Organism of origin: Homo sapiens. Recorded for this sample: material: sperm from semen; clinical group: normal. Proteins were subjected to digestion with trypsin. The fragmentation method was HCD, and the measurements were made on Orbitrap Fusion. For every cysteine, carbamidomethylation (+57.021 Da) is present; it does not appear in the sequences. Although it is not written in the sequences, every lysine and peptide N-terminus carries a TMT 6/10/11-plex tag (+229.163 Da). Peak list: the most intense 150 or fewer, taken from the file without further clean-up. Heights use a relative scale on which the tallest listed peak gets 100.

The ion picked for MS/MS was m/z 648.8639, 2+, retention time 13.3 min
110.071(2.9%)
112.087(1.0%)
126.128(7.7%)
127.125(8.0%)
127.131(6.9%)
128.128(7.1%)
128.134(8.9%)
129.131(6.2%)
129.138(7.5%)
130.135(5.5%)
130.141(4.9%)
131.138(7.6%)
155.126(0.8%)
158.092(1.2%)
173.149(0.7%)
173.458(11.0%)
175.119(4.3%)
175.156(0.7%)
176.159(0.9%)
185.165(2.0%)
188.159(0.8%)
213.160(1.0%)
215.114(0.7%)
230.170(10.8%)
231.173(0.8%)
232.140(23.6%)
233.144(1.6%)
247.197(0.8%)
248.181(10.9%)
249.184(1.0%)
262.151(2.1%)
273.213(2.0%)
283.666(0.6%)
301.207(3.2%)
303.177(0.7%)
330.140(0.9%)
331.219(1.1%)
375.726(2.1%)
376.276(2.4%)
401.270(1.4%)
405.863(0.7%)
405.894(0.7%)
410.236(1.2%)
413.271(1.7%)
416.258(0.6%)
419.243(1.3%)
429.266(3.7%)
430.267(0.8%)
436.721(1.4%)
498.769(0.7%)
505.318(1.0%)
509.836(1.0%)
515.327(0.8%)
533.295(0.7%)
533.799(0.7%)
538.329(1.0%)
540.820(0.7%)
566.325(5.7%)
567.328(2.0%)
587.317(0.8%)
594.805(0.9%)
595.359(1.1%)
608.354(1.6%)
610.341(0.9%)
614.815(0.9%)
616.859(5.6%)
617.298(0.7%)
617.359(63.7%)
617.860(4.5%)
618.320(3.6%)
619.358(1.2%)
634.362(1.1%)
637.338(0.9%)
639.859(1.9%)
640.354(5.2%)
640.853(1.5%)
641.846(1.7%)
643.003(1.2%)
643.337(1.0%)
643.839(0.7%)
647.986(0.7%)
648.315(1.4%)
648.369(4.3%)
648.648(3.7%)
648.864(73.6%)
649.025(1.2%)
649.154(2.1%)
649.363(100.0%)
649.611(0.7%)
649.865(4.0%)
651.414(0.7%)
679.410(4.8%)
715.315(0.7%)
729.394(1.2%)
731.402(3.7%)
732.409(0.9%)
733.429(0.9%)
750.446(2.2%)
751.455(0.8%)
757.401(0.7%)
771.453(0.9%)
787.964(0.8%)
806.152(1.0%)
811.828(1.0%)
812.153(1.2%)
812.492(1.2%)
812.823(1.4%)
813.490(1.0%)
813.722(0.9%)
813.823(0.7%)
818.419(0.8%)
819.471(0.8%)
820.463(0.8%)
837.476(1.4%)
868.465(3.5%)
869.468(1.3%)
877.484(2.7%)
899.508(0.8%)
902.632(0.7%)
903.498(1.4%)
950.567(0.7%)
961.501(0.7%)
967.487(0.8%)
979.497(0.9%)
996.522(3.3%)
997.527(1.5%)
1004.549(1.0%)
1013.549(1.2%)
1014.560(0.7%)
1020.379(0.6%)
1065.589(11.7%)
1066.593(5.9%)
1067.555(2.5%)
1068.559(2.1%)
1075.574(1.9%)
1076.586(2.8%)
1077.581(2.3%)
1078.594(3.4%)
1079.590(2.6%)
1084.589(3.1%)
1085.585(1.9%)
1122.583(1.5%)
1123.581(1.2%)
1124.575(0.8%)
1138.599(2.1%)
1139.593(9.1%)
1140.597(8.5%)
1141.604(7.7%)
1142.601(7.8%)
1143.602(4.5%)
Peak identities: y1 +R = 175.119, y2 +G = 232.140, y6 = 618.320, y7 +I = 731.402, y8 +H = 868.465, y9 +Q = 996.522, y9(2+) = 498.769, b1 +A = 301.207, b2 +Q = 429.266, b3 +H = 566.325, b4 +I = 679.410, b5 +A = 750.446, b5(2+) = 375.726, b6 +S = 837.476, b6(2+) = 419.243, b7 +I = 950.567, b8 +D = 1065.589, b8(2+) = 533.295, y1-NH3 = 158.092, y2-NH3 = 215.114, y3-NH3 = 330.140, y9-NH3 = 979.497, b6-H2O = 819.471, b6-H2O(2+) = 410.236, a1 = 273.213, a2 = 401.270, a3 = 538.329, a4 = 651.414, precursor-H2O(2+) = 639.859, precursor-NH3(2+) = 640.354, precursor(2+) = 648.864, H immonium = 110.071, R-NH3 immonium = 112.087, whole tag = 230.170, tag reporter = 126.128, tag reporter = 127.125, tag reporter = 127.131, tag reporter = 128.128, tag reporter = 128.134, tag reporter = 129.131, tag reporter = 129.138, tag reporter = 130.135, tag reporter = 130.141, tag reporter = 131.138, whole tag iso1 = 231.173, y2 iso1 = 233.144, b2 iso1 = 430.267, b8(2+) iso1 = 533.799, b3 iso1 = 567.328, precursor-NH3(2+) iso1 = 640.853, precursor(2+) iso1 = 649.363, precursor(2+) iso2 = 649.865, y7 iso1 = 732.409, b5 iso1 = 751.455, y8 iso1 = 869.468, y9 iso1 = 997.527, b8 iso1 = 1066.593
Putative peptide: AQHIASIDGR 0.99
Modifications: only the fixed ones
Molecular formula: C52[13C]4H94N17[15N]O17
Calculated monoisotopic mass: 1295.7149 Da
Precursor mass error: -1.3 ppm
Cleavages seen: 9 of 9
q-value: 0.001
Protein: Mitochondrial carrier homolog 2 (MTCH2, Q9Y6C9)
Position in protein: 58-67
Precursor neutral mass: 1295.713 Da
Specificity: one end was not made by the enzyme